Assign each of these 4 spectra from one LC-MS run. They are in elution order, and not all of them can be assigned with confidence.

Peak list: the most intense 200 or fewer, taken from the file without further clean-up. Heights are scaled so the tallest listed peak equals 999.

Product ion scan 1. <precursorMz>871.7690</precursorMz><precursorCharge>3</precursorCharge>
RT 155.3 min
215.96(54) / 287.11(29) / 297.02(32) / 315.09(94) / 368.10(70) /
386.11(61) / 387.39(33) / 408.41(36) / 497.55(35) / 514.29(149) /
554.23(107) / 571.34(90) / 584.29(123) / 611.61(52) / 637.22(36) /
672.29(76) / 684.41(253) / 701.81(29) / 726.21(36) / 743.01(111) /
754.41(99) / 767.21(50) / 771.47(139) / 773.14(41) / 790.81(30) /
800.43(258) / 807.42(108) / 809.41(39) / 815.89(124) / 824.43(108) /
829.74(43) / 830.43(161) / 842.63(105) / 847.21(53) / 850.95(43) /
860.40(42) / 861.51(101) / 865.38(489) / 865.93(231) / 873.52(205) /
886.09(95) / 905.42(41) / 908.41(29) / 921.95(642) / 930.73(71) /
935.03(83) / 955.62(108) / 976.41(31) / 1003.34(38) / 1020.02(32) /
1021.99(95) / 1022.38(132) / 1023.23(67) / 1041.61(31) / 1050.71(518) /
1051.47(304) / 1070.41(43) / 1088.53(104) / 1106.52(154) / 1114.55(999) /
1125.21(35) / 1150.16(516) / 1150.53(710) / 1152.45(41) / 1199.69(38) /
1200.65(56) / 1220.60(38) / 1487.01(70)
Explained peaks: 1114.55 (y20(2+)); 921.95 (y16(2+)); 1050.71 (y19(2+)); 1150.16 (y21(2+)); 800.43 (y22(3+)); 684.41 (b8); 865.93 (prec-18(3+)); 514.29 (b6); 771.47 (b9); 584.29 (y10(2+)); 955.62 (b11); 842.63 (b10); 754.41 (b9-17); 1021.99 (y18(2+)); 315.09 (b4); 571.34 (b7); 773.14 (y13(2+)); 809.41 (y6); 1199.69 (y22(2+))
Sequence: SGAVAQGLSAINTYIGDN[Deamidated]AKEDYVR [favoured]; alternatively SGAVAQGLSAIN[Deamidated]TYIGDNAKEDYVR [outside chance]
The peaks do not settle the modification site.
Precursor neutral mass: 2612.285 Da

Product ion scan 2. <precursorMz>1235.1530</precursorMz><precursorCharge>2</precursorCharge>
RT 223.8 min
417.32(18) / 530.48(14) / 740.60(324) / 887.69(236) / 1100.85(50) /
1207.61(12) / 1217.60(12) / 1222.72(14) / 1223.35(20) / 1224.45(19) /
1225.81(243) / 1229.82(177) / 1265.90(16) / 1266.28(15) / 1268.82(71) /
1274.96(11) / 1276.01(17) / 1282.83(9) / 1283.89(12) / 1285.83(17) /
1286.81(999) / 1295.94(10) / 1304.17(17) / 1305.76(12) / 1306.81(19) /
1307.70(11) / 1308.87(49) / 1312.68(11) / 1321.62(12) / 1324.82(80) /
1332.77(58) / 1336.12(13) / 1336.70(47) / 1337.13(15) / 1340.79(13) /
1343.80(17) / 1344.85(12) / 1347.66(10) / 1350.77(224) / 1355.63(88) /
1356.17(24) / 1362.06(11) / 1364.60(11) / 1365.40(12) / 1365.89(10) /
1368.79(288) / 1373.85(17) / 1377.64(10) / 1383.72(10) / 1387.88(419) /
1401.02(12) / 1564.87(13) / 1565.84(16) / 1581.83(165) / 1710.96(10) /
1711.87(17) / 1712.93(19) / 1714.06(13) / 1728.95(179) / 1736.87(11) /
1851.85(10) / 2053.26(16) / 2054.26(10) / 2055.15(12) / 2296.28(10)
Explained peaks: 1286.81 (y11); 1387.88 (y12); 740.60 (y6); 1368.79 (b13); 1225.81 (prec-18(2+)); 887.69 (y7); 1350.77 (b13-18); 1728.95 (b16); 1229.82 (y10); 1581.83 (b15); 1268.82 (y11-18); 1100.85 (y9); 417.32 (y3); 530.48 (y4)
Sequence: YGSIVVLSDFTGENVFPLLLER at M+1 [probable]
Mods: none
Molecular formula: C115H178N26O34
Backbone bonds with an ion: 8 of 21
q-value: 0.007
Precursor neutral mass: 2468.291 Da (M+1 peak)

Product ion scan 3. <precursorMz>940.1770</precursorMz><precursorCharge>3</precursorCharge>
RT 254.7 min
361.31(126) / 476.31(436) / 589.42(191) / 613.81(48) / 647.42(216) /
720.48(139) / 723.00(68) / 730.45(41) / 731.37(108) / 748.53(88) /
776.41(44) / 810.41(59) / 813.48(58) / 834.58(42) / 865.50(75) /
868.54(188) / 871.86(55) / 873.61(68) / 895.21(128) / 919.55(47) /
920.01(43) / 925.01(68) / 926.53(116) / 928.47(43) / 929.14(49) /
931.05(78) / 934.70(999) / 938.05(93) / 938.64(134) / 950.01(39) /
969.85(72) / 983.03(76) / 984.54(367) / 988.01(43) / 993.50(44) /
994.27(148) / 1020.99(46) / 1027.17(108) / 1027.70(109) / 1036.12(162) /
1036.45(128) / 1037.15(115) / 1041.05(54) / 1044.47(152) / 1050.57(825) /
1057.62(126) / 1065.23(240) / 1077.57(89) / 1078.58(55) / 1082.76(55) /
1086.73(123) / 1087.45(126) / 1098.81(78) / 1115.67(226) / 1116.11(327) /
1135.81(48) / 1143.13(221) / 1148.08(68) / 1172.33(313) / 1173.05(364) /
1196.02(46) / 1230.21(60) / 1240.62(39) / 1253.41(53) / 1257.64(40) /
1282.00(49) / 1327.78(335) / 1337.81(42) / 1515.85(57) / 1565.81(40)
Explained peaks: 476.31 (y4); 984.54 (b20-18(2+)); 1327.78 (b26-18(2+)); 1172.33 (b23(2+)); 1115.67 (b22(2+)); 1143.13 (y22(2+)); 647.42 (b6); 589.42 (y5); 868.54 (b18-18(2+)); 1036.12 (y20(2+)); 720.48 (y6); 361.31 (y3); 1086.73 (y21(2+)); 926.53 (b9-18); 731.37 (b7-17); 1027.17 (y20-18(2+)); 938.05 (y18(2+)); 748.53 (b7); 1041.05 (b21-18(2+)); 1253.41 (y24(2+)); 929.14 (y18-18(2+)); 993.50 (b20(2+)); 730.45 (b7-18)
Sequence: EIAGYITPVPGGVGPMTITMLMLN[Deamidated]TLK [probable]
Mods: deamidation on N24
Molecular formula: C127H212N28O37S3
Backbone bonds with an ion: 10 of 26
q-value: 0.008
Precursor neutral mass: 2817.509 Da

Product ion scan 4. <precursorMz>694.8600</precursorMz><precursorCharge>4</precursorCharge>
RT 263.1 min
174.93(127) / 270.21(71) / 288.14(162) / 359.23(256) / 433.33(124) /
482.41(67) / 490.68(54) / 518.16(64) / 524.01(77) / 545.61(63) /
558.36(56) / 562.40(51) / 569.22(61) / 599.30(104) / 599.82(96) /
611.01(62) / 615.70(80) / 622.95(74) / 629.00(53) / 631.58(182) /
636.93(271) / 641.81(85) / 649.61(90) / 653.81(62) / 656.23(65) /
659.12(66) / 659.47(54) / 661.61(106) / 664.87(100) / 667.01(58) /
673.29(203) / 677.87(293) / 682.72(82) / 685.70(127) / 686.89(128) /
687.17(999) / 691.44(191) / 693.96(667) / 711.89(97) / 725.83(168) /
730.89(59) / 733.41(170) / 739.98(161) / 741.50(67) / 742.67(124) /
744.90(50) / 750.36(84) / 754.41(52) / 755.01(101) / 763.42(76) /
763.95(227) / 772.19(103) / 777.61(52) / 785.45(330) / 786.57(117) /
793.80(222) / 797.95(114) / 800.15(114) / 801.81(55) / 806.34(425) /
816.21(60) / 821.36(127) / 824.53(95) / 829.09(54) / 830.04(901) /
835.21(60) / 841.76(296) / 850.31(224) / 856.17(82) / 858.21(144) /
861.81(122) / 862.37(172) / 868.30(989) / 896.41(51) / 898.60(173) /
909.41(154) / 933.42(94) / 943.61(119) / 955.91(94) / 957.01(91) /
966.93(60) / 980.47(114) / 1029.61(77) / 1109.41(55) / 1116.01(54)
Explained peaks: 687.17 (b17(3+)); 806.34 (b20(3+)); 785.45 (b13(2+)); 359.23 (y3); 763.95 (b19(3+)); 898.60 (b15(2+)); 725.83 (y12(2+)); 288.14 (y2); 174.93 (y1); 433.33 (y7(2+)); 797.95 (y20(3+)); 980.47 (y8); 955.91 (b16(2+)); 1029.61 (b17(2+)); 558.36 (y5)
Sequence: RLDIDPTRVEMGWIIDFC[Carbamidomethyl]AQALR at M+1 [secure]
Mods: carbamidomethylation on C18
Molecular formula: C122H195N35O35S2
Backbone bonds with an ion: 11 of 22
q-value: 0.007
Precursor neutral mass: 2775.411 Da (M+1 peak)

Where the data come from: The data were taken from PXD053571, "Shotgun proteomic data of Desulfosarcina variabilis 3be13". Origin (species): Desulfosarcina variabilis str. Montpellier. Recorded for this sample: strain: 3be13; material: cell pellet. Digestion of the proteins employed trypsin. MS used: Bruker Daltonics amaZon series. Low-resolution MS/MS; allow 0.5 m/z on fragment masses.